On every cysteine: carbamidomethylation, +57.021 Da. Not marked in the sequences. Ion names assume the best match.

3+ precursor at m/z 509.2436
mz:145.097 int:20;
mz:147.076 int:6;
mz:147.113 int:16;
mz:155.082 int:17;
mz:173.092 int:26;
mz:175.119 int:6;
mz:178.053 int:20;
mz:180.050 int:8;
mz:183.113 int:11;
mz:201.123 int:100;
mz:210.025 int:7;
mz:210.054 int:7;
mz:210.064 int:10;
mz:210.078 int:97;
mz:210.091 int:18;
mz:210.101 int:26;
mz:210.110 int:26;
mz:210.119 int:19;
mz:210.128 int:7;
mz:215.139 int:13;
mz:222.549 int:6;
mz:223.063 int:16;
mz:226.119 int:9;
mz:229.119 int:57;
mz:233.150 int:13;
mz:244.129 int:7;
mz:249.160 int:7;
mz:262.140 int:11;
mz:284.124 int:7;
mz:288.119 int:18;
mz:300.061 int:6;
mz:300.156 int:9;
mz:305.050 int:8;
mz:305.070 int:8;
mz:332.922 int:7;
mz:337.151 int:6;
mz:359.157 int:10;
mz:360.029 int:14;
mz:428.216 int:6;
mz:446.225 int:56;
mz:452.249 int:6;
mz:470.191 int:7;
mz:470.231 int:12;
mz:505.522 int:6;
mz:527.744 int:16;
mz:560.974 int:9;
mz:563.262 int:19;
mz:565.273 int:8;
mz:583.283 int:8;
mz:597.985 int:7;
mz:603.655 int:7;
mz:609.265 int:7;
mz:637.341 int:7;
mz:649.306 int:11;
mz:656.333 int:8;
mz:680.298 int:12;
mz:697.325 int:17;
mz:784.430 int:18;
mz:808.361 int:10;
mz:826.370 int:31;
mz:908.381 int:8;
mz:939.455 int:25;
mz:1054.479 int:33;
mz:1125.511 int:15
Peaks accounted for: {"y1 +K": 147.113, "y2 +D": 262.140, "y4 +PS": 446.225, "y5 +H": 583.283, "y6 +N": 697.325, "y7 +E": 826.370, "y8 +I": 939.455, "y8^2": 470.231, "y9 +D": 1054.479, "y9^2": 527.744, "y10 +A": 1125.511, "y10^2": 563.262, "y12^2 +AT": 649.306, "b2 +VE": 229.119, "b3 +A": 300.156, "y2-H2O": 244.129, "y4-H2O": 428.216, "y5-H2O": 565.273, "y6-NH3": 680.298, "y7-H2O": 808.361, "a2": 201.123, "int. AT-CO": 145.097, "int. AT-H2O": 155.082, "int. AT": 173.092, "int. TAD": 288.119, "int. ATAD": 359.157}
Putative peptide: VEATADIENHPSDK
Match probability: 99%
Runners-up: none found
Mods: none
Monoisotopic mass: 1524.7056 Da
Matched intensity: 54%
Bonds covered: 11 of 13
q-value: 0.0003
From protein: SPARC-like protein 1 (Sparcl1, P70663)
Protein positions: 48-61
Measured neutral mass: 1524.709 Da
Residues whose order the peaks leave open: V1-E2, P11-S12

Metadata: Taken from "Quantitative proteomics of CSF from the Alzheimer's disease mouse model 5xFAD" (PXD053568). Taxonomy: Mus musculus. Experimental condition: material: cerebrospinal fluid. Digestion protease: trypsin. Fragmentation by HCD; spectra measured on Q Exactive HF.